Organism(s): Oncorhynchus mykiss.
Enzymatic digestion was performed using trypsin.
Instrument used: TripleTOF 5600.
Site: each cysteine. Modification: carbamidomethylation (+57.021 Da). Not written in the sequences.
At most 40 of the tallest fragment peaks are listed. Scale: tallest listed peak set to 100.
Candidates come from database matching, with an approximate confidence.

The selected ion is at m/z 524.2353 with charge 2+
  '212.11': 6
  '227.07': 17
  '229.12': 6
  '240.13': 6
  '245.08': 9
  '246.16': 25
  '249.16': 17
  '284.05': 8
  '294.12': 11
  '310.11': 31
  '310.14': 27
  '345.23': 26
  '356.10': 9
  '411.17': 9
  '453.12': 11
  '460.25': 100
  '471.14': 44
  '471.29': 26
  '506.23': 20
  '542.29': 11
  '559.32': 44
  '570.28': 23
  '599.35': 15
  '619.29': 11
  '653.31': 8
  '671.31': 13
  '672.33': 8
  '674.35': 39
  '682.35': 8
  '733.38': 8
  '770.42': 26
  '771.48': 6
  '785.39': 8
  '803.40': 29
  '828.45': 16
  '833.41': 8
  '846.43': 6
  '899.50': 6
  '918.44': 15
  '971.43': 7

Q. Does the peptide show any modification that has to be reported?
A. None to report.

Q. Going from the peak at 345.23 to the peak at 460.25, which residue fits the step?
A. The match is aspartate (D): gap 115.02, residue mass 115.03.

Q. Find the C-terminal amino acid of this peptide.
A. Arginine, R.

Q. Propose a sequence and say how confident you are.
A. EDEDVDVAR
Reliability: 99%

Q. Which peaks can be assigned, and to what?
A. b2-H2O+ (227.07) | b2+ (245.08) | y2+ (246.16) | y3+ (345.23) | b3-H2O+ (356.10) | y4+ (460.25) | b4-H2O+ (471.14) | y5-NH3+ (542.29) | y5+ (559.32) | y6+ (674.35) | y7-H2O+ (785.39) | y7+ (803.40) | y8+ (918.44)

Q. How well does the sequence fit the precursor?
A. Theoretical m/z 524.2331; mass error +4.2 ppm.

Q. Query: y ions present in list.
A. y2, y3, y4, y5, y6, y7 and y8.

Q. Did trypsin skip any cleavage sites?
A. Count: 0.